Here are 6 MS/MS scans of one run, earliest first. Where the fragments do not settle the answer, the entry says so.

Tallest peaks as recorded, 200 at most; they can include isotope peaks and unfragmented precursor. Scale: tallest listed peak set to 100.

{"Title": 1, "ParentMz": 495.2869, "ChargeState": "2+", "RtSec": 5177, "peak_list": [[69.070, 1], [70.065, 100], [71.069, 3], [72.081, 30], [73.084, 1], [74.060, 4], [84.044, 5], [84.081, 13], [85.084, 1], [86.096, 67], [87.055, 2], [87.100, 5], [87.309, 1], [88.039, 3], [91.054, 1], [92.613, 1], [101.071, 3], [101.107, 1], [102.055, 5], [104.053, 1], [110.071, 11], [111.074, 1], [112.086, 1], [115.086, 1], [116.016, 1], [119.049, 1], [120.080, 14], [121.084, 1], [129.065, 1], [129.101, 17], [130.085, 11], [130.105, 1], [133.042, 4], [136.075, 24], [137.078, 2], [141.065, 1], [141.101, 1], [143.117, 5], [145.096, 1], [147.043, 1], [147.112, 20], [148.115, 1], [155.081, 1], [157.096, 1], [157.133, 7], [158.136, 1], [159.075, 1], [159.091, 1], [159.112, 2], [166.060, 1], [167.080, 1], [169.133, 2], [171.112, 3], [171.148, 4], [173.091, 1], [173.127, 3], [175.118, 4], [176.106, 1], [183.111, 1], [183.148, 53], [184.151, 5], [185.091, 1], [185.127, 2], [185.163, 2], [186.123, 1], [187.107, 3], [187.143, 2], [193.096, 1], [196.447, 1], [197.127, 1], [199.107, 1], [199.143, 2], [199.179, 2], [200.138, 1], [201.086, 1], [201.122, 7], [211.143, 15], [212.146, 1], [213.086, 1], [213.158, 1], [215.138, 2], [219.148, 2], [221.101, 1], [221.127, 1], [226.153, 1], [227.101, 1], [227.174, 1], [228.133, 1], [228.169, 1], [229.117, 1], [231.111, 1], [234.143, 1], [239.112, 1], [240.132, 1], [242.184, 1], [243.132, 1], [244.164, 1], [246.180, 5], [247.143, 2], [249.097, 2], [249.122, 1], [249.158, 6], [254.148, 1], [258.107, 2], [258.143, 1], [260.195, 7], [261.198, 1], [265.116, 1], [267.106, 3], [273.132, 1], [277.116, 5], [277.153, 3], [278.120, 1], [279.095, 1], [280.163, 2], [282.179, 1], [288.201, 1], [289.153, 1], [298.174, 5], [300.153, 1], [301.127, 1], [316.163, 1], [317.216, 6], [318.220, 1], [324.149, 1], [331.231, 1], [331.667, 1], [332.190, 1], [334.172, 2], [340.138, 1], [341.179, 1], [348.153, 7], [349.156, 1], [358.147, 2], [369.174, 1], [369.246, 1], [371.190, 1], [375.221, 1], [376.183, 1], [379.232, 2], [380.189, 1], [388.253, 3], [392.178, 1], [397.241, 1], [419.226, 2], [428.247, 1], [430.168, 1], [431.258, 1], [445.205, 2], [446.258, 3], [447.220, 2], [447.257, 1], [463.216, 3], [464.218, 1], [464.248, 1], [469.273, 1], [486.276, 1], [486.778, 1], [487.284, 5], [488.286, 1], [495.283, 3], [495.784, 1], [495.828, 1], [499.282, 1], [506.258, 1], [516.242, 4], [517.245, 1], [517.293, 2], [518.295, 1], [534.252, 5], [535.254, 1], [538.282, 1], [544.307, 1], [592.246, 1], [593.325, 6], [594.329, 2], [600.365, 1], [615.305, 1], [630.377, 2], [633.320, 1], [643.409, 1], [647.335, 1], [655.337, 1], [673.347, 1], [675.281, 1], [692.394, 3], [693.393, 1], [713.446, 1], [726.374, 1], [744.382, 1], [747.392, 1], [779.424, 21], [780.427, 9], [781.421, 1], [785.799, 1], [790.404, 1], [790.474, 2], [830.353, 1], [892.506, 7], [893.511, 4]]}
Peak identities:
70.065	Imm-P
71.069	Imm-P isotope
72.081	Imm-V
73.084	Imm-V isotope
84.044	Imm-E-H2O
84.081	Imm-K-NH3
85.084	Imm-K-NH3 isotope
86.096	Imm-L/I
87.100	Imm-L/I isotope
101.107	Imm-K
102.055	Imm-E
120.080	Imm-F
121.084	Imm-F isotope
129.101	y1-H2O
130.085	y1-NH3
130.105	y1-H2O isotope
143.117	internal AV-CO
147.112	y1
148.115	y1 isotope
159.112	internal SV-CO
171.112	internal AV
173.091	internal EA-CO
173.127	internal LS-CO
183.111	internal LS-H2O
183.148	a2
184.151	a2 isotope
187.107	internal SV
201.086	internal EA
201.122	internal LS
211.143	b2
212.146	b2 isotope
219.148	internal VF-CO
228.169	y2-H2O
246.180	y2
247.143	internal VF
249.122	internal FE-CO
277.116	internal FE
278.120	internal FE isotope
280.163	b3-H2O
298.174	b3
300.153	internal EAV
316.163	internal SVF-H2O
317.216	y3
318.220	y3 isotope
334.172	internal SVF
348.153	internal FEA
349.156	internal FEA isotope
369.246	a4
376.183	internal VFE
379.232	b4-H2O
397.241	b4
428.247	y4-H2O
446.258	y4
447.220	internal VFEA
447.257	internal LSVF
463.216	internal SVFE
464.218	internal SVFE isotope
486.276	p-H2O 2+
486.778	p-H2O 2+ isotope
495.283	p 2+
495.784	p 2+ isotope
544.307	b5
593.325	y5
594.329	y5 isotope
655.337	b6-H2O
673.347	b6
692.394	y6
693.393	y6 isotope
726.374	b7-H2O
744.382	b7
779.424	y7
780.427	y7 isotope
892.506	y8
893.511	y8 isotope
Peptide call: PLSVFEAVK (confidence 99%)
Monoisotopic mass: 988.5593 Da | Explained intensity: 71% | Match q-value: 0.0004 | Observed mass: 988.559 Da

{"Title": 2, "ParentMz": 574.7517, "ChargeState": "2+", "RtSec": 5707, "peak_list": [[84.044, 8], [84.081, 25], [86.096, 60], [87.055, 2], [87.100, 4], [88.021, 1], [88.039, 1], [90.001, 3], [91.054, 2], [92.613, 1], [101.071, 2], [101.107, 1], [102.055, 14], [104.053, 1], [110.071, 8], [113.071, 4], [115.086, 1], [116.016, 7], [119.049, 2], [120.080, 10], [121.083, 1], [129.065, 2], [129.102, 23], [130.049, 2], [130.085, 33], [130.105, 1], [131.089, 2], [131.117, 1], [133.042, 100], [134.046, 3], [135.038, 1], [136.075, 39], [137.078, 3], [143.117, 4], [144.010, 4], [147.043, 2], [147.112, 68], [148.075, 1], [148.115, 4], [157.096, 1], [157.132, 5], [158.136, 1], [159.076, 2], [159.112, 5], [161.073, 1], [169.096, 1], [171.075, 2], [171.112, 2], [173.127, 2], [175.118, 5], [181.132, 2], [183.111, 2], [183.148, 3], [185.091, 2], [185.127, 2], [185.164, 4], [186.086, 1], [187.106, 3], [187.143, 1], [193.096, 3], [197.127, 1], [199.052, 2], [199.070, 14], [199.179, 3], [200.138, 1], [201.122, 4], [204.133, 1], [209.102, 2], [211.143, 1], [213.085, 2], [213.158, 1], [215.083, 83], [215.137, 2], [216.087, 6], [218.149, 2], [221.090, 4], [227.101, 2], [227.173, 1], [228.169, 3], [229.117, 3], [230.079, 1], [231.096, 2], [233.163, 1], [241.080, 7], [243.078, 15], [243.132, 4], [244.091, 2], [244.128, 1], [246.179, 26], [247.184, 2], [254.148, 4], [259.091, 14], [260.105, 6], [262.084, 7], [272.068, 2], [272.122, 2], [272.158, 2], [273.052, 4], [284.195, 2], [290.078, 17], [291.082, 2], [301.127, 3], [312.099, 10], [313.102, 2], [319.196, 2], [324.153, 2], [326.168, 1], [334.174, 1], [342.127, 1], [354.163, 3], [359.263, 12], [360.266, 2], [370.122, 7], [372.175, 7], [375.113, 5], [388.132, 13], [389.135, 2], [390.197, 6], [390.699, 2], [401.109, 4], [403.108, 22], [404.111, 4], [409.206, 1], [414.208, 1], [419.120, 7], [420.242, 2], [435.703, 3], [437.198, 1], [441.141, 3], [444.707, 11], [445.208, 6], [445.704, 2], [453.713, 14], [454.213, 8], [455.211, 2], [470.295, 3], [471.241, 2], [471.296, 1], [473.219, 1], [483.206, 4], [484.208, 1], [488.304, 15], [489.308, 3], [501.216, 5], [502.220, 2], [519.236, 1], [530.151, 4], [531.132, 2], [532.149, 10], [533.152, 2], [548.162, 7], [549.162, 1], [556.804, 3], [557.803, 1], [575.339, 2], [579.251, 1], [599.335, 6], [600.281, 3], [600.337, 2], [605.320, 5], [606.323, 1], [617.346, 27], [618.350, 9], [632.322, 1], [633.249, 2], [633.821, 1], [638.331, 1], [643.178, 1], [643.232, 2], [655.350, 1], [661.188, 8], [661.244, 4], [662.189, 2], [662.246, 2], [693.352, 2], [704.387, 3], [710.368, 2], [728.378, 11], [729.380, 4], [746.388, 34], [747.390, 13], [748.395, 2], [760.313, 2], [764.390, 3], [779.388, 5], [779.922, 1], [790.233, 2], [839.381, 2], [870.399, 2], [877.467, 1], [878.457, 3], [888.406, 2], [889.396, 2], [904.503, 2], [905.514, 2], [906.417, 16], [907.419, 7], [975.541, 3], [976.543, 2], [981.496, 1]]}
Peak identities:
84.044	Imm-E-H2O
84.081	Imm-K-NH3
86.096	Imm-L/I
87.100	Imm-L/I isotope
101.107	Imm-K
102.055	Imm-E
116.016	a1
129.102	y1-H2O
130.085	y1-NH3
130.105	y1-H2O isotope
131.089	y1-NH3 isotope
133.042	Imm-C(cam)
134.046	Imm-C(cam) isotope
147.112	y1
148.115	y1 isotope
185.164	internal LV-CO
213.158	internal LV
215.083	a2
215.137	internal EL-CO
216.087	a2 isotope
228.169	y2-H2O
231.096	internal EE-CO
241.080	internal EE-H2O
243.078	b2
243.132	internal EL
246.179	y2
247.184	y2 isotope
259.091	internal EE
260.105	internal VC[Carbamidomethyl]
262.084	internal C[Carbamidomethyl]E-CO
272.068	internal C[Carbamidomethyl]E-H2O
290.078	internal C[Carbamidomethyl]E
291.082	internal C[Carbamidomethyl]E isotope
354.163	internal EEL-H2O
359.263	y3
360.266	y3 isotope
370.122	internal EEE-H2O
372.175	internal EEL
375.113	a3
388.132	internal EEE
389.135	internal EEE isotope
401.109	internal C[Carbamidomethyl]EE-H2O
403.108	b3
404.111	b3 isotope
419.120	internal C[Carbamidomethyl]EE
444.707	y7-H2O 2+
445.208	y7-H2O 2+ isotope
453.713	y7 2+
454.213	y7 2+ isotope
470.295	y4-H2O
471.241	internal EELV
471.296	y4-H2O isotope
488.304	y4
489.308	y4 isotope
501.216	internal EEEL
502.220	internal EEEL isotope
532.149	b4
533.152	b4 isotope
548.162	internal C[Carbamidomethyl]EEE
549.162	internal C[Carbamidomethyl]EEE isotope
599.335	y5-H2O
600.337	y5-H2O isotope
617.346	y5
618.350	y5 isotope
643.178	b5-H2O
661.188	b5
662.189	b5 isotope
728.378	y6-H2O
729.380	y6-H2O isotope
746.388	y6
747.390	y6 isotope
748.395	y6 2nd isotope
790.233	b6
888.406	y7-H2O
889.396	y7-NH3
906.417	y7
907.419	y7 isotope
Peptide call: C[Pyro-carbamidomethyl]VC[Carbamidomethyl]EEELVK (confidence 75%); none of these (confidence 25%)
Observed mass: 1147.489 Da

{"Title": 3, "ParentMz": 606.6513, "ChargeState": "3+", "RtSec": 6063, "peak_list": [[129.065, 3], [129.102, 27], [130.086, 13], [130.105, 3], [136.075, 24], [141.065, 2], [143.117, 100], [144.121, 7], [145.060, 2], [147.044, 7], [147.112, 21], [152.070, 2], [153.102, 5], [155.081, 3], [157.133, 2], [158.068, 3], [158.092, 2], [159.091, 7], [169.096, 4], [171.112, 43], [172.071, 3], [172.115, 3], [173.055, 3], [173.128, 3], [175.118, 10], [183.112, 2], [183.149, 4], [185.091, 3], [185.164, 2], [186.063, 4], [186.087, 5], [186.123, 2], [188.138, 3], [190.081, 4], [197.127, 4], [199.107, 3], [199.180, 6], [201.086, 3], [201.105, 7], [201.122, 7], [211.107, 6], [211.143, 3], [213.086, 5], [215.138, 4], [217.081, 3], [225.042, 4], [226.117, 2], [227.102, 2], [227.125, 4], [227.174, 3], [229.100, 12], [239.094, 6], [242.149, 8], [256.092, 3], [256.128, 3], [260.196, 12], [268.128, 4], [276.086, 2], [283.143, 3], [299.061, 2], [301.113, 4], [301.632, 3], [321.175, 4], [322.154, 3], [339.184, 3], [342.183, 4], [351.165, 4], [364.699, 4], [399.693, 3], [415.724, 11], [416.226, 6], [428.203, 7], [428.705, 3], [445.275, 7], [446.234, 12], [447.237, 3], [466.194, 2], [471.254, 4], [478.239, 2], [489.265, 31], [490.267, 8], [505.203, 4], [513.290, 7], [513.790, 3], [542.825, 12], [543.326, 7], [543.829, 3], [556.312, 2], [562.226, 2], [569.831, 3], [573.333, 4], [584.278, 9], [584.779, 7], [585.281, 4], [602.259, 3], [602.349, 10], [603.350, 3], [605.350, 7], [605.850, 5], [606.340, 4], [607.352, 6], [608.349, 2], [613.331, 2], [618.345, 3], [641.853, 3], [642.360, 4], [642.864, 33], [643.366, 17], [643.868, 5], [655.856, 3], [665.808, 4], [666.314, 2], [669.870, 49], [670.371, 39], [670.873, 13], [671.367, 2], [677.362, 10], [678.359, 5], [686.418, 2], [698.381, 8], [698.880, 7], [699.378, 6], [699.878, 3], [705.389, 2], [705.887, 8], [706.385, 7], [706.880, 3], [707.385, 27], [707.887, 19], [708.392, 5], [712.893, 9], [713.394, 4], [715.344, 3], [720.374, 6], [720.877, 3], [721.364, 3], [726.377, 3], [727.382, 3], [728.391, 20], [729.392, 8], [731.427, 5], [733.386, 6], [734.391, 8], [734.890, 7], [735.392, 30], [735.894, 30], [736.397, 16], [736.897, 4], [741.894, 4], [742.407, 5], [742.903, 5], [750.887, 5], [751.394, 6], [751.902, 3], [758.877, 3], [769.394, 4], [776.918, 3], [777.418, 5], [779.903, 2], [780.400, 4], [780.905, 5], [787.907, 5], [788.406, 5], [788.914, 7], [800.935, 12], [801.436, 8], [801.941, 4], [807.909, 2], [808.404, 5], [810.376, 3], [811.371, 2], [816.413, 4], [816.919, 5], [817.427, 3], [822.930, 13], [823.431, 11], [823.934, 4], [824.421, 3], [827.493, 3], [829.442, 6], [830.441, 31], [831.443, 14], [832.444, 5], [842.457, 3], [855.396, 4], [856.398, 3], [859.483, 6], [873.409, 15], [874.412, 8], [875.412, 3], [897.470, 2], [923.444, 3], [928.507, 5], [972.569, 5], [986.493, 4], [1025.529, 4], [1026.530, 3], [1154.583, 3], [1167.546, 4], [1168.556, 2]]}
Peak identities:
129.102	y1-H2O
130.086	y1-NH3
130.105	y1-H2O isotope
147.112	y1
301.632	b5 2+
321.175	y3
399.693	b7-H2O 2+
415.724	y8 2+
416.226	y8 2+ isotope
428.203	b8-H2O 2+
428.705	b8-H2O 2+ isotope
471.254	y5-H2O
489.265	y5
490.267	y5 isotope
505.203	b4
602.259	b5
602.349	y6
603.350	y6 isotope
715.344	b6
733.386	y7
734.391	y7 isotope
735.392	y7 2nd isotope
736.397	y7 3rd isotope
830.441	y8
831.443	y8 isotope
832.444	y8 2nd isotope
855.396	b8-H2O
856.398	b8-H2O isotope
873.409	b8
874.412	b8 isotope
875.412	b8 2nd isotope
986.493	b9
Peptide call: C[Carbamidomethyl]KTDPLTGLPMLPASSK picked at isotope +2 (confidence 99%)
Monoisotopic mass: 1814.9270 Da | Explained intensity: 22% | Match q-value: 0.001 | Observed mass: 1816.932 Da (M+2 peak)

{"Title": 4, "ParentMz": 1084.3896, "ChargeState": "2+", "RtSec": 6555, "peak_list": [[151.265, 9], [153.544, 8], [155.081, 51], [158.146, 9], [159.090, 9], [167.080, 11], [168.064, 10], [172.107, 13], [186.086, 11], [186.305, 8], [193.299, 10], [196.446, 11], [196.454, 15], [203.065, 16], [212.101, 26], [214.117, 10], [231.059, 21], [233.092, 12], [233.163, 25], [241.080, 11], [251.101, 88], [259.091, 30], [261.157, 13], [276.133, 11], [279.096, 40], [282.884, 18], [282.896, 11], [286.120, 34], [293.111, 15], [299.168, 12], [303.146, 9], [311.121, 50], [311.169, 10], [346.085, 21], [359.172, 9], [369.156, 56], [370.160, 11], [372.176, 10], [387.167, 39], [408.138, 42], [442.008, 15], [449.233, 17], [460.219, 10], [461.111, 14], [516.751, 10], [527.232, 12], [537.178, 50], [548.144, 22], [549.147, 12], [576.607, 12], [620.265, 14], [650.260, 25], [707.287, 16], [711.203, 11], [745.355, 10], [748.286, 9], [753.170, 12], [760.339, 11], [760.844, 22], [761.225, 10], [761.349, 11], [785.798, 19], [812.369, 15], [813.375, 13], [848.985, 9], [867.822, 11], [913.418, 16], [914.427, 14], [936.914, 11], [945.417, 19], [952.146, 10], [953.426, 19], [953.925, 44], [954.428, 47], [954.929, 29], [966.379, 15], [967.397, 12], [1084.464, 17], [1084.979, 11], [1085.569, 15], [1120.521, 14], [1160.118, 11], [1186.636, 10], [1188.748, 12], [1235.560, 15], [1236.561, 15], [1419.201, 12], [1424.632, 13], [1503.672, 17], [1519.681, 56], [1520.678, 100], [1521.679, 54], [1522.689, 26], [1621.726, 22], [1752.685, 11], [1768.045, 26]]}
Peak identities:
251.101	a2
279.096	b2
293.111	y2-H2O
299.168	internal LGQ
311.121	y2
346.085	internal DDD
372.176	internal EEL
408.138	b3
461.111	internal DDDD
537.178	b4
650.260	b5
707.287	b6
966.379	b8
Peptide call: DYEELGQMNTESDDDDYE (confidence 90%)
Monoisotopic mass: 2166.7695 Da | Explained intensity: 21% | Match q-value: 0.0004 | Observed mass: 2166.765 Da | Termini: one end was not made by the enzyme

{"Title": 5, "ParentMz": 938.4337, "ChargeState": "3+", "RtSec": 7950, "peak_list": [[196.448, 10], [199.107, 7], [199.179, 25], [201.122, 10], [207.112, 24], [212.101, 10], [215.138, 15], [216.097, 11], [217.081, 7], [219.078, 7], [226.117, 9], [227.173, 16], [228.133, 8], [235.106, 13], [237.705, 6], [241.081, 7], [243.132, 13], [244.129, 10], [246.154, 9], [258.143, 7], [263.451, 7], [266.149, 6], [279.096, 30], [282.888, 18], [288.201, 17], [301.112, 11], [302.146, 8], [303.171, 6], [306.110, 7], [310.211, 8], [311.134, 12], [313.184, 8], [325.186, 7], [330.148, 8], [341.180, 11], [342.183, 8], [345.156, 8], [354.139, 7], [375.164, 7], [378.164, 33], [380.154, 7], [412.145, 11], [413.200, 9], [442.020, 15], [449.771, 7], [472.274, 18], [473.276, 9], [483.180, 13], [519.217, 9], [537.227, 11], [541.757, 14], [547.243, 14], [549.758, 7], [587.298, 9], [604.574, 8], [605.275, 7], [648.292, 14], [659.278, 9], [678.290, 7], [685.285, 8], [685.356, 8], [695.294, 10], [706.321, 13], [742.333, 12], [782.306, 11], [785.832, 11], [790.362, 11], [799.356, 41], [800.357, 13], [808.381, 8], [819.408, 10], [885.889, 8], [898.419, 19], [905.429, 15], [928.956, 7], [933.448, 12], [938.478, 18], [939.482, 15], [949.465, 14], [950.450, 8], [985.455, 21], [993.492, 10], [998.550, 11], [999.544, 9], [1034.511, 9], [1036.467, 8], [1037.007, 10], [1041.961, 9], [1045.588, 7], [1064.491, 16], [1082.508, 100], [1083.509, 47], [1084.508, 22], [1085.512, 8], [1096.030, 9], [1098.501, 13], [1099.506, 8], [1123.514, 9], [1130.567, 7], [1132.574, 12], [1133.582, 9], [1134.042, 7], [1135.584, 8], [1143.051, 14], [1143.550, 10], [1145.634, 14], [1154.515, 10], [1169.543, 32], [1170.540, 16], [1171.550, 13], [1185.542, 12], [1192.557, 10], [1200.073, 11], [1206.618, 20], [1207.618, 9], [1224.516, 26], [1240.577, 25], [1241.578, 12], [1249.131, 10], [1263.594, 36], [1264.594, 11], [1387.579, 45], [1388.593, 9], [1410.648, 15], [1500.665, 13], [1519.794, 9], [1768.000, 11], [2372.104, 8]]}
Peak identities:
207.112	a2
226.117	internal VGS-H2O
235.106	b2
244.129	internal VGS
246.154	y2
341.180	internal PSVG
519.217	b5-H2O
537.227	b5
541.757	y10 2+
695.294	b7
742.333	y6
790.362	b8-H2O
799.356	y7
800.357	y7 isotope
808.381	b8
898.419	y8
985.455	y9
1064.491	y10-H2O
1082.508	y10
1083.509	y10 isotope
1084.508	y10 2nd isotope
1085.512	y10 3rd isotope
1169.543	y11
1170.540	y11 isotope
1171.550	y11 2nd isotope
1240.577	y12
1241.578	y12 isotope
2372.104	b24-CH4SO
Peptide call: SFSSQSAIVGSRM[Oxidation]SMASPSVGSMFMAR picked at isotope +1 (confidence 45%); SFSSQSAIVGSRMSM[Oxidation]ASPSVGSMFMAR picked at isotope +1 (confidence 45%)
Observed mass: 2812.279 Da (M+1 peak)

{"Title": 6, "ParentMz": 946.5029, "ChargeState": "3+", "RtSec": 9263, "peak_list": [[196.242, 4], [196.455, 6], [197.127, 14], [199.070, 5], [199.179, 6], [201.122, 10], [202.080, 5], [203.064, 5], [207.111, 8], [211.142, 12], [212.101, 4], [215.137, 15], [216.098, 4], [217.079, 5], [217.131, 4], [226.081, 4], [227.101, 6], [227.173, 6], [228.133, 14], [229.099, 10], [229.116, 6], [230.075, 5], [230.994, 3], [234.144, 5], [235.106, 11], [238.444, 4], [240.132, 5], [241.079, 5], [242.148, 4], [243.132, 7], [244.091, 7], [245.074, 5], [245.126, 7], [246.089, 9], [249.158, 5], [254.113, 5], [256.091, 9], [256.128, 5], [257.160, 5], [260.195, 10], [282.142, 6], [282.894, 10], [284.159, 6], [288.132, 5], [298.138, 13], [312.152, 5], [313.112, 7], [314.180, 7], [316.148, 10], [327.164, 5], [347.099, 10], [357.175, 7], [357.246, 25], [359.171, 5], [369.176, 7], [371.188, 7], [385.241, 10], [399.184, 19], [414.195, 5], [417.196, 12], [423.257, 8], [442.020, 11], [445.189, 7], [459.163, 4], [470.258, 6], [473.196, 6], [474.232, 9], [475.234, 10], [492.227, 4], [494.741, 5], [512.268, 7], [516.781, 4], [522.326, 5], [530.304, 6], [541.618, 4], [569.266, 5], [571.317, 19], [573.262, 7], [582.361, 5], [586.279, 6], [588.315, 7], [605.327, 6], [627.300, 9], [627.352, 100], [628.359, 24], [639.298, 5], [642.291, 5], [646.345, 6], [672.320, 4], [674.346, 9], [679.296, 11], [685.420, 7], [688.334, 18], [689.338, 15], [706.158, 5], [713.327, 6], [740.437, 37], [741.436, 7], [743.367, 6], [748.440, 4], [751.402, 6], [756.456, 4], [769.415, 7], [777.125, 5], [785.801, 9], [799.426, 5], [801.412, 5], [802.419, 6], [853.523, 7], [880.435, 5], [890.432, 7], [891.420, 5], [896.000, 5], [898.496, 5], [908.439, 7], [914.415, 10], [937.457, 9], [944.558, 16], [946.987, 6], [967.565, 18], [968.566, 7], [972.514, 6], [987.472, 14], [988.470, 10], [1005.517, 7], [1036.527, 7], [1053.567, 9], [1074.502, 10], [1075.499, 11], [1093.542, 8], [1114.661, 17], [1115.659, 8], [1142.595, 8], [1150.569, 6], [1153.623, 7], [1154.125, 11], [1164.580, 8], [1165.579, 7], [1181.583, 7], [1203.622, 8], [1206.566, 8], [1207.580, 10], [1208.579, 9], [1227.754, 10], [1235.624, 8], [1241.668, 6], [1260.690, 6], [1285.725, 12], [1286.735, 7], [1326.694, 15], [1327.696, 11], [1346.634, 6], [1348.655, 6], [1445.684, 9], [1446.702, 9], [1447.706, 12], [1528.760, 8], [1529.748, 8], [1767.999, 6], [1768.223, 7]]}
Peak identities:
202.080	b2
260.195	y2
313.112	b3-H2O
357.246	y3
473.196	b5
586.279	b6
748.440	y6
914.415	b9
944.558	y8
1114.661	y10
1115.659	y10 isotope
1227.754	y11
Peptide call: NSEAALAQELNFSAYLGLPVFMIPLK picked at isotope +1 (confidence 85%); none of these (confidence 15%)
Monoisotopic mass: 2835.4881 Da | Explained intensity: 9% | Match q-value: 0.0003 | Observed mass: 2836.487 Da (M+1 peak)

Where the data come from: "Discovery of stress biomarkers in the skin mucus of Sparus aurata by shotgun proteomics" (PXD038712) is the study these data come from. Sample species: Sparus aurata. Experimental condition: material: skin mucus; treatment: hypoxia. Proteolysis was carried out with trypsin. Instrument used: Q Exactive.